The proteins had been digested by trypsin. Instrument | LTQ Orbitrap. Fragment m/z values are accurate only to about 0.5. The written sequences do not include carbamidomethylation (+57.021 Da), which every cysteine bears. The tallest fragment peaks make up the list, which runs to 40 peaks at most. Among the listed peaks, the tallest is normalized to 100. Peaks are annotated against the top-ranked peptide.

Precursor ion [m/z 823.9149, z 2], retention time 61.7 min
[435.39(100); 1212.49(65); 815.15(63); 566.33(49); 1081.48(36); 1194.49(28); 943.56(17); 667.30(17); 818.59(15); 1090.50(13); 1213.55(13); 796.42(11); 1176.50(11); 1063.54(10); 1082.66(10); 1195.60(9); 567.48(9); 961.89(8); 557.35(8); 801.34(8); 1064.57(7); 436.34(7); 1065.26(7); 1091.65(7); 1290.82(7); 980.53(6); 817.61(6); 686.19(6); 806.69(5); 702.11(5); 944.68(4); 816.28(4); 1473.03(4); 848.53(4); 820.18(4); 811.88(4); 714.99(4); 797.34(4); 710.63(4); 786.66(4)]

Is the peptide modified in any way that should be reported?
Negative.

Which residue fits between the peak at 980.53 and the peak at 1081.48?
The distance between the peaks is 100.95, which fits the residue mass of threonine (T), 101.05.

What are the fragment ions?
435.39	y3 +PYR
566.33	y4 +M
667.30	y5 +T
796.42	y6 +E
943.56	y7 +F
1090.50	y8 +F
1290.82	y10 +SL
557.35	b6
980.53	b9 +FFE
1081.48	b10 +T
1212.49	b11 +M
1063.54	b10-18
1194.49	b11-18
815.15	precursor-18^2
436.34	y3+i
567.48	y4+i
797.34	y6+i
944.68	y7+i
1064.57	b10-18+i
1082.66	b10+i
1091.65	y8+i
1195.60	b11-18+i
1213.55	b11+i

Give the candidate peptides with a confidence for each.
VSAVSLFFETMPYR
Chance of being right: 99%
Next best: none close

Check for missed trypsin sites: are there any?
None were missed.

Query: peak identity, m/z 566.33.
The identity of the m/z 566.33 peak is y4: the last 4 residues (MPYR), charge 1+.